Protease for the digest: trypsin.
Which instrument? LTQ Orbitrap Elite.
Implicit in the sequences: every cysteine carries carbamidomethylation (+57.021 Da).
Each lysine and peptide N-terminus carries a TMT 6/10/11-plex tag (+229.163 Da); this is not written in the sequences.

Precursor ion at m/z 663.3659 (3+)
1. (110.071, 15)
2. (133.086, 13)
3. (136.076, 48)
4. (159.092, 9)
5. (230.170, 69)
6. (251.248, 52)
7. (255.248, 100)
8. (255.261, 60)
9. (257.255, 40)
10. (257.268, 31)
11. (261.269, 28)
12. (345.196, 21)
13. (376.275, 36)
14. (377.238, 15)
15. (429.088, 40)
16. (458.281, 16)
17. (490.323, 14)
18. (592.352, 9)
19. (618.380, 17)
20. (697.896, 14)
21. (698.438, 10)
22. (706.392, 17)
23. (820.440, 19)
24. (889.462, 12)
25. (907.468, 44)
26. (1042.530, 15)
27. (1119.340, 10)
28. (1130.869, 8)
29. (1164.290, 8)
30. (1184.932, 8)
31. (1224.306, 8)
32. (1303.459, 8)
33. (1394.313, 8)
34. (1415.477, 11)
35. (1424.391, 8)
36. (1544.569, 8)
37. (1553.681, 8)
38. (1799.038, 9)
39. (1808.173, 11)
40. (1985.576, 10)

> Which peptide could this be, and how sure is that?
FLQSDSYVLNSEK
Est. probability: 0.99

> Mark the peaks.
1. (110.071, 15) n/a
2. (133.086, 13) n/a
3. (136.076, 48) Imm-Y
4. (159.092, 9) n/a
5. (230.170, 69) tag ion
6. (251.248, 52) n/a
7. (255.248, 100) n/a
8. (255.261, 60) n/a
9. (257.255, 40) n/a
10. (257.268, 31) n/a
11. (261.269, 28) n/a
12. (345.196, 21) n/a
13. (376.275, 36) y1
14. (377.238, 15) b1
15. (429.088, 40) n/a
16. (458.281, 16) n/a
17. (490.323, 14) b2
18. (592.352, 9) y3
19. (618.380, 17) b3
20. (697.896, 14) n/a
21. (698.438, 10) n/a
22. (706.392, 17) y4
23. (820.440, 19) b5
24. (889.462, 12) b6-H2O
25. (907.468, 44) b6
26. (1042.530, 15) n/a
27. (1119.340, 10) n/a
28. (1130.869, 8) n/a
29. (1164.290, 8) n/a
30. (1184.932, 8) n/a
31. (1224.306, 8) n/a
32. (1303.459, 8) n/a
33. (1394.313, 8) n/a
34. (1415.477, 11) n/a
35. (1424.391, 8) n/a
36. (1544.569, 8) n/a
37. (1553.681, 8) n/a
38. (1799.038, 9) n/a
39. (1808.173, 11) n/a
40. (1985.576, 10) n/a

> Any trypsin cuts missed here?
It has none.